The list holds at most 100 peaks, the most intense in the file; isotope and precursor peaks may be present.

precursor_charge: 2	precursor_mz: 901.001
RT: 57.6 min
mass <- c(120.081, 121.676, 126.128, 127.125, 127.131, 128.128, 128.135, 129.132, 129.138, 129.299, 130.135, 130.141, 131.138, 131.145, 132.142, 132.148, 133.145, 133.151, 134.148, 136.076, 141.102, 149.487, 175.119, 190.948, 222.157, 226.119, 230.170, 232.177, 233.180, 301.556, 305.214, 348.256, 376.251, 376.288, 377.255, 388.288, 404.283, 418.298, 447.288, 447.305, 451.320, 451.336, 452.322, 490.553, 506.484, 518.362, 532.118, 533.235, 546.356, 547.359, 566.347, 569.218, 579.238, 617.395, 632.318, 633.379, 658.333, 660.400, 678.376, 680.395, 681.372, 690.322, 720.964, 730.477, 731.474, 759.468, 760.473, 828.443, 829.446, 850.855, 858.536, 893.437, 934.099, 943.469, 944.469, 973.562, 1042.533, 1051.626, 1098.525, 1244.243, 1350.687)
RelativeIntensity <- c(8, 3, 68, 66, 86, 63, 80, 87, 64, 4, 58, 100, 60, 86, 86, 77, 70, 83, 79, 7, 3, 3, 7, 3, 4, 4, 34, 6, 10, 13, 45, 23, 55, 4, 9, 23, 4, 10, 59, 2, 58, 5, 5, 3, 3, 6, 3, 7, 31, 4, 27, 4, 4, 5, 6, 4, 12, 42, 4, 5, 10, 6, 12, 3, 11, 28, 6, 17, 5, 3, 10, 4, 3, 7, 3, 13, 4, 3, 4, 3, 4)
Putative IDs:
* [TMTpro]-AAVNVVDFDDK[TMTpro] - very high, 99%
Modifications: a TMTpro tag on the N-terminus and a TMTpro tag on K11
Elemental formula: C68[13C]14H131N15[15N]4O25
Backbone bonds with an ion: 10 of 10
Order not fixed by the main ion series: none
What each peak is:
y1	451.32
y2	566.35
y3	681.37
y4	828.44
y5	943.47
y6	1042.53
b1	376.25
b2	447.29
b3	546.36
b4	660.40
b5	759.47
b6	858.54
b7	973.56
b10	1350.69
a1	348.26
a3	518.36
a5	731.47
imm. F	120.08
cleaved tag	305.21
reporter	126.13
reporter	127.13
reporter	127.13
reporter	128.13
reporter	128.14
reporter	129.13
reporter	129.14
reporter	130.14
reporter	130.14
reporter	131.14
reporter	131.15
reporter	132.14
reporter	132.15
reporter	133.15
reporter	133.15
reporter	134.15
b1 isotope	377.26
y1 isotope	452.32
b3 isotope	547.36
b5 isotope	760.47
y4 isotope	829.45
y5 isotope	944.47

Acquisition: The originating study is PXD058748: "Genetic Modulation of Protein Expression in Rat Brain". The sample derives from Rattus norvegicus. Sample details: material: whole brain. Proteins were cut into peptides with trypsin. The spectra come from Orbitrap Fusion, and fragmentation was by HCD.